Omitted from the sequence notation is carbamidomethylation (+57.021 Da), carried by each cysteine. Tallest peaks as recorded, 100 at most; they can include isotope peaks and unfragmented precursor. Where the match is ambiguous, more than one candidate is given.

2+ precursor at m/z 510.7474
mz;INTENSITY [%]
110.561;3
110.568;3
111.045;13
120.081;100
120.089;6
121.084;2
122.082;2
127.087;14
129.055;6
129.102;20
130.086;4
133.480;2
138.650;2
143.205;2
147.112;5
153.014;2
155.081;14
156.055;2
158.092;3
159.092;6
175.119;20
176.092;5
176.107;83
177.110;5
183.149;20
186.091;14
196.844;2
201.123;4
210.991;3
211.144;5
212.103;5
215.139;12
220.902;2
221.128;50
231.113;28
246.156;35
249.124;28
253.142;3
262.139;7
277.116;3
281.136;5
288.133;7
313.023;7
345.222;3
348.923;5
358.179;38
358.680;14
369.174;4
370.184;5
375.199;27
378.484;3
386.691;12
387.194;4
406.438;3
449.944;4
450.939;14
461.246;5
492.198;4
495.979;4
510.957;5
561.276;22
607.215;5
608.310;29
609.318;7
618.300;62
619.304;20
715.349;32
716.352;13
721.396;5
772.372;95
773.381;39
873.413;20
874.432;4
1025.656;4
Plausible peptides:
1) FTGPGWEAR (confidence 99%)
Molecular formula: C47H65N13O13; Precursor error: -2.2 ppm; Matched intensity: 66%; Organism: Homo sapiens
What each peak is: [(175.119, "y1"), (246.156, "y2"), (375.199, "y3"), (561.276, "y4"), (618.300, "y5"), (715.349, "y6"), (358.179, "y6++"), (772.372, "y7"), (386.691, "y7++"), (873.413, "y8"), (249.124, "b2"), (158.092, "y1-NH3"), (231.113, "b2-H2O"), (288.133, "b3-H2O"), (221.128, "a2"), (127.087, "internal GP-CO"), (155.081, "internal GP"), (212.103, "internal GPG"), (120.081, "Imm-F"), (159.092, "Imm-W"), (121.084, "Imm-F M+1"), (358.680, "y6++ M+1"), (387.194, "y7++ M+1"), (619.304, "y5 M+1"), (716.352, "y6 M+1"), (773.381, "y7 M+1")]

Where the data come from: Derived from Homo sapiens. Fragmentation technique: HCD.